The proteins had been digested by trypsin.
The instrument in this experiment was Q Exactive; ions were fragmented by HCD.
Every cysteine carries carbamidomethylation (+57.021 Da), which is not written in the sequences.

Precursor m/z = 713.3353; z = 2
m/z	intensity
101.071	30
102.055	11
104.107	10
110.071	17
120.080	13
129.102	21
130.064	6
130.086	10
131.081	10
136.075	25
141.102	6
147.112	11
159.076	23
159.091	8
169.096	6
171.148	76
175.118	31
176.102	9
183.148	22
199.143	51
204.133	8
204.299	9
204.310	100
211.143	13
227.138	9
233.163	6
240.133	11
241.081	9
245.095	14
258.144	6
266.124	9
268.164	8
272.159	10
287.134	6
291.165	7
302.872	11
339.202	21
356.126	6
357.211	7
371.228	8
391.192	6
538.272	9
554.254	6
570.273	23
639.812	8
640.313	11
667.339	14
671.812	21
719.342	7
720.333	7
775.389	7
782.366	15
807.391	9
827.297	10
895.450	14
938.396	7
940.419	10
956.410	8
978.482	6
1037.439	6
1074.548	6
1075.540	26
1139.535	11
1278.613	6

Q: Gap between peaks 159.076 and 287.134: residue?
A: Gap: 128.058 | Match: glutamine (Q) | Residue mass: 128.059

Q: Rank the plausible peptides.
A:
- TGQPM(ox)IN(deam)LYTDR | 0.95

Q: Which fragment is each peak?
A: 175.118 -> y1; 101.071 -> imm(Q); 1075.540 -> y9-CH4SO; 136.075 -> imm(Y); 159.076 -> b2; 570.273 -> y9^2+; 782.366 -> y6; 667.339 -> y5; 895.450 -> y7; 1139.535 -> y9; 131.081 -> a2; 538.272 -> y9-CH4SO^2+; 391.192 -> y3; 978.482 -> y8-CH4SO; 554.254 -> y4; 287.134 -> b3

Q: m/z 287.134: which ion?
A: m/z 287.134 is b3: the first 3 residues (TGQ), charge 1+.